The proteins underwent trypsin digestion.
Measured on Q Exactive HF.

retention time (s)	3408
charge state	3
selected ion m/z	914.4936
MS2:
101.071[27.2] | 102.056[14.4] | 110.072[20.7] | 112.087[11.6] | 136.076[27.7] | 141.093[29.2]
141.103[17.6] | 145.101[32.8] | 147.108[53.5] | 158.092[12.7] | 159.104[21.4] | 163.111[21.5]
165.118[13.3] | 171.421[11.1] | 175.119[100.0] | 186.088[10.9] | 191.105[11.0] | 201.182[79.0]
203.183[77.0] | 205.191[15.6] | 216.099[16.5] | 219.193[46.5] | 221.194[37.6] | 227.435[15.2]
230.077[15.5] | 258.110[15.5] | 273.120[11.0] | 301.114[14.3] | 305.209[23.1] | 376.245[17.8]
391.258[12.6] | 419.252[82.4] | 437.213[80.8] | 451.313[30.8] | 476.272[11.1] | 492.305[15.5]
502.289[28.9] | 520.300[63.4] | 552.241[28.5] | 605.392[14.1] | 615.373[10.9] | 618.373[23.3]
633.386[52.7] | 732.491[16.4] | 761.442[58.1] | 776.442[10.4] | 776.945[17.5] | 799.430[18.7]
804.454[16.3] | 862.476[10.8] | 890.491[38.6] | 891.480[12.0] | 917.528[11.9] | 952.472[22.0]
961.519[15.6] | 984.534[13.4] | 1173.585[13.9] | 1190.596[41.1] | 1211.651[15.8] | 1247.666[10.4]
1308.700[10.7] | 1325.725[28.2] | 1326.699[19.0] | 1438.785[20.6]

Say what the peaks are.
175.119 y_1 +R, 437.213 y_3 +FD, 552.241 y_4 +D, 984.534 y_5 +K(+304.21), 1211.651 y_7 +NL, 1325.725 y_8 +N, 1438.785 y_9 +L, 776.442 y_10++ +I, 419.252 b_1 +(+304.21)-N, 520.300 b_2 +T, 633.386 b_3 +L, 761.442 b_4 +Q, 890.491 b_5 +E, 961.519 b_6 +A, 1190.596 b_8 +ND, 158.092 y_1-NH3, 273.120 y_2-NH3, 1308.700 y_8-NH3, 502.289 b_2-H2O, 615.373 b_3-H2O, 1173.585 b_8-NH3, 391.258 a_1, 492.305 a_2, 605.392 a_3, 186.088 int(AN), 230.077 int(ND), 301.114 int(AND), 101.071 Q immonium, 102.056 E immonium, 112.087 R-NH3 immonium, 305.209 intact tag, 776.945 y_10++ iso1

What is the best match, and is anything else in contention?
(+304.21)-NTLQEANDILNNLK(+304.21)DFDR
Posterior probability: 99%
Alternative assignments: n/a

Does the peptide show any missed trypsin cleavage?
Missed sites: 1, after K14.

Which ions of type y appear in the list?
y1, y3, y4, y5, y7, y8, y9 and y10.